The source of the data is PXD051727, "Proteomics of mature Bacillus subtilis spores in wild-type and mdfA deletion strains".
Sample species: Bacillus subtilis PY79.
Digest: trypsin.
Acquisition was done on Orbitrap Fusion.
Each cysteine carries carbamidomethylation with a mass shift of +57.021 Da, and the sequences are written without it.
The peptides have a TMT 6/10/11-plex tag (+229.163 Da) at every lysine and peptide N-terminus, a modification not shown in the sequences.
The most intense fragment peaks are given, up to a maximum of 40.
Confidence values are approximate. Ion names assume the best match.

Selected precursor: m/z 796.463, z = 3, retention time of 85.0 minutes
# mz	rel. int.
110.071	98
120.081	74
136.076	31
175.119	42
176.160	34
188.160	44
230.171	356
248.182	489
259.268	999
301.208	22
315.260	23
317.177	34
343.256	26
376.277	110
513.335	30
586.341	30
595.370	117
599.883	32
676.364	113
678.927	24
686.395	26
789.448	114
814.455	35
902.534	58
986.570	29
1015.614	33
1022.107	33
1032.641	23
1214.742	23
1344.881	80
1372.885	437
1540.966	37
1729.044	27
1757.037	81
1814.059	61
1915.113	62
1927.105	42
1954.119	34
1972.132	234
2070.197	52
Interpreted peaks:
* 1954.12 = y19
* 676.36 = b5
* 789.45 = b6 +I
* 902.53 = b7 +L
* 1015.61 = b8 +L
* 1372.89 = b9 +K
* 1540.97 = b11 +PA
* 1757.04 = b13 +SE
* 1814.06 = b14 +G
* 1915.11 = b15 +T
* 1972.13 = b16 +G
* 986.57 = b16^2
* 1344.88 = a9
* 1729.04 = a13
* 120.08 = immonium F
* 230.17 = whole tag
Possible peptides:
1. FGAGNILLKPASEGTGVIAGG (0.99)
Theoretical neutral mass: 2386.3626 Da
Protein: Small ribosomal subunit protein uS5 (rpsE, P21467)
Location: 89-109
Neutral mass: 2386.367 Da
Residues whose order the peaks leave open: F1-G2, A3-N5, P10-A11, S12-E13, V17-G21